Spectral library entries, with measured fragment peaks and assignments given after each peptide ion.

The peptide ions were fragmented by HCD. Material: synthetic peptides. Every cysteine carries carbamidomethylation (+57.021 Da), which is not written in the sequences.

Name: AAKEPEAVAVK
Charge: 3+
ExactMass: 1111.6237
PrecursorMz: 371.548
ions:
- [115.087, 36, "a2"]
- [129.102, 44, "y1-18"]
- [130.087, 9, "y1-17"]
- [141.102, 5]
- [143.082, 31, "b2"]
- [143.118, 13, "int(AV-28)"]
- [147.113, 31, "y1"]
- [171.113, 14, "int(AV)"]
- [200.139, 19, "int(AK)"]
- [208.647, 17, "y4(2+)"]
- [227.103, 6, "int(EP)"]
- [235.142, 6]
- [240.134, 13, "b5-18(2+)"]
- [242.150, 13, "int(AVA)"]
- [244.165, 8, "y5(2+)"]
- [246.181, 21, "y2"]
- [249.139, 9, "b5(2+)"]
- [258.144, 4, "int(KE)"]
- [271.176, 8, "b3"]
- [299.663, 46]
- [304.655, 4, "b6-18(2+)"]
- [311.171, 4, "int(AKE-18)"]
- [313.223, 5]
- [313.661, 35, "b6(2+)"]
- [317.218, 84, "y3"]
- [329.182, 17, "int(AKE)"]
- [335.182, 7]
- [340.173, 5, "b7-18(2+)"]
- [341.219, 5, "int(AVAV)"]
- [348.198, 90]
- [349.179, 18, "b7(2+)"]
- [357.214, 13, "y7(2+)"]
- [365.545, 20, "parent-18(3+)"]
- [382.208, 8, "b4-18"]
- [384.715, 3]
- [398.714, 4, "b8(2+)"]
- [400.219, 30, "b4"]
- [416.287, 62, "y4"]
- [426.232, 3, "int(AKEP)"]
- [456.245, 13]
- [467.772, 4]
- [468.266, 4]
- [473.267, 45]
- [476.777, 18, "y9-18(2+)"]
- [484.241, 18, "int(KEPE)"]
- [485.782, 84, "y9(2+)"]
- [487.324, 100, "y5"]
- [497.272, 15, "b5"]
- [512.296, 38, "y10-18(2+)"]
- [521.301, 81, "y10(2+)"]
- [521.798, 95, "y10(2+)+i"]
- [527.283, 9]
- [555.277, 22]
- [598.357, 12, "y6-18"]
- [608.305, 6, "b6-18"]
- [616.366, 8, "y6"]
- [626.313, 35, "b6"]
- [677.398, 5]
- [679.339, 7, "b7-18"]
- [695.408, 5, "y7-18"]
- [697.351, 33, "b7"]
- [713.419, 38, "y7"]
- [824.450, 7, "y8-18"]
- [842.462, 17, "y8"]
Assignment confidence: high, 99%